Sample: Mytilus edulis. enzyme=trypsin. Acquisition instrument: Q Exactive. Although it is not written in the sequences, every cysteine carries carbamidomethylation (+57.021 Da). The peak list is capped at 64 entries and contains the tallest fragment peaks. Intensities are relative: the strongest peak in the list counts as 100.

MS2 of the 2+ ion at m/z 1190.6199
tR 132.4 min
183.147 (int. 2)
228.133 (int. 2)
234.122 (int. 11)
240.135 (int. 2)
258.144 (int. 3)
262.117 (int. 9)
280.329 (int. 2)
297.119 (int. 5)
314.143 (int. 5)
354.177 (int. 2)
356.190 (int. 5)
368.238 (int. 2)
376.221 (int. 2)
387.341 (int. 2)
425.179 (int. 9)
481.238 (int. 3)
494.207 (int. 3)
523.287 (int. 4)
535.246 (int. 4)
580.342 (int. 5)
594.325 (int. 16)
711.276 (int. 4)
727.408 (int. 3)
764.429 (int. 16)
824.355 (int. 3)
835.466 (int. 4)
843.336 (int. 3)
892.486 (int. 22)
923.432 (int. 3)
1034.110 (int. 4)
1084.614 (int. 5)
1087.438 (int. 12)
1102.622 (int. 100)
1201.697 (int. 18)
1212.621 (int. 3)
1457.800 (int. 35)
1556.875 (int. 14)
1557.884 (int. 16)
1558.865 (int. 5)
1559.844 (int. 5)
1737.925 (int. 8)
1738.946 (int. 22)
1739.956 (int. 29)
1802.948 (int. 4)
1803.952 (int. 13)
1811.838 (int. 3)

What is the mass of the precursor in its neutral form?
From (m/z − 1.00728) × 2 we get 2379.225 Da.

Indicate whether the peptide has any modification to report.
Yes: deamidation on N6.

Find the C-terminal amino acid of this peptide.
Lysine, i.e. K.

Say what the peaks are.
376.221: y3 +TQK, 523.287: y4 +F, 594.325: y5 +A, 764.429: y7 +GI, 835.466: y8 +A, 892.486: y9 +G, 1102.622: y11 +PL, 1201.697: y12 +V, 1457.800: y15 +GAQ, 1556.875: y16 +V, 262.117: b2 +NF, 425.179: b3 +Y, 711.276: b7, 824.355: b8 +I, 923.432: b9 +V, 258.144: y2-NH3, 1084.614: y11-H2O, 234.122: a2, 228.133: internal-QV, 356.190: internal-VGAQ, 1557.884: y16 13C

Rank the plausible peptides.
{"NFYGGN[+0.9840]GIVGAQVPLGAGIAFTQK": "high, 95%"}

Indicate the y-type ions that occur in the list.
y3, y4, y5, y7, y8, y9, y11, y12, y15 and y16.

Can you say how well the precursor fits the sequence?
Calculated m/z 1190.6184 implies an error of +1.2 ppm.